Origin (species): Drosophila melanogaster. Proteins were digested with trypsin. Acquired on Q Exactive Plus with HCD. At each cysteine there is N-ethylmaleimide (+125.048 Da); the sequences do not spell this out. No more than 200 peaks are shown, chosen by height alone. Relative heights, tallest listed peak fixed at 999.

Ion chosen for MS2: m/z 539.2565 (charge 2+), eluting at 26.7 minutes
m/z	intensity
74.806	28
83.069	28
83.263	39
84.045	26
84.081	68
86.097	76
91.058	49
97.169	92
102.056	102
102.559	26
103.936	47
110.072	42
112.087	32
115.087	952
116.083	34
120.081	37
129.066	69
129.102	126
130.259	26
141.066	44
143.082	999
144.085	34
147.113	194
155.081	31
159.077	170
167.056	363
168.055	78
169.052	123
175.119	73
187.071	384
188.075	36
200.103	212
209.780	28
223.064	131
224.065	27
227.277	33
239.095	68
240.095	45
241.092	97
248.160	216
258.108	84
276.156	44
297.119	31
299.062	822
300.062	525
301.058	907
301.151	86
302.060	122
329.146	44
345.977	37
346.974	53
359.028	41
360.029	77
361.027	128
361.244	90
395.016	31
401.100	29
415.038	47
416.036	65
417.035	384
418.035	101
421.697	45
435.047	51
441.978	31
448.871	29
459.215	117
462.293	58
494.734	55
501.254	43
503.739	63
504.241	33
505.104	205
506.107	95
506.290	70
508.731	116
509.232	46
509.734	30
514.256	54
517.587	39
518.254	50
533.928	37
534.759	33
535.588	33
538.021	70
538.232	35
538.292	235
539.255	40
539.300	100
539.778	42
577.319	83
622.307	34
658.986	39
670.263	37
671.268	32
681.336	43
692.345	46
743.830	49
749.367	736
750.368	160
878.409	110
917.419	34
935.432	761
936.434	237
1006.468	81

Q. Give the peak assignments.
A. 147.113 [y1 +K] | 248.160 [y2 +T] | 361.244 [y3 +I] | 462.293 [y4 +T] | 577.319 [y5 +D] | 692.345 [y6 +D] | 749.367 [y7 +G] | 878.409 [y8 +E] | 935.432 [y9 +G] | 1006.468 [y10 +A] | 503.739 [y10²⁺] | 143.082 [b2 +AA] | 200.103 [b3 +G] | 329.146 [b4 +E] | 129.102 [y1-H2O] | 917.419 [y9-H2O] | 459.215 [y9-H2O²⁺] | 494.734 [y10-H2O²⁺] | 115.087 [a2] | 301.151 [a4] | 539.255 [parent²⁺] | 129.066 [internal AG] | 159.077 [internal GE-CO] | 187.071 [internal GE] | 258.108 [internal AGE] | 84.045 [immonium E-H2O] | 84.081 [immonium K-NH3] | 86.097 [immonium L/I] | 102.056 [immonium E] | 144.085 [b2 isotope] | 188.075 [internal GE isotope] | 504.241 [y10²⁺ isotope] | 750.368 [y7 isotope] | 936.434 [y9 isotope]

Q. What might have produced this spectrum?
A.
#1 AAGEGDDTITK	0.99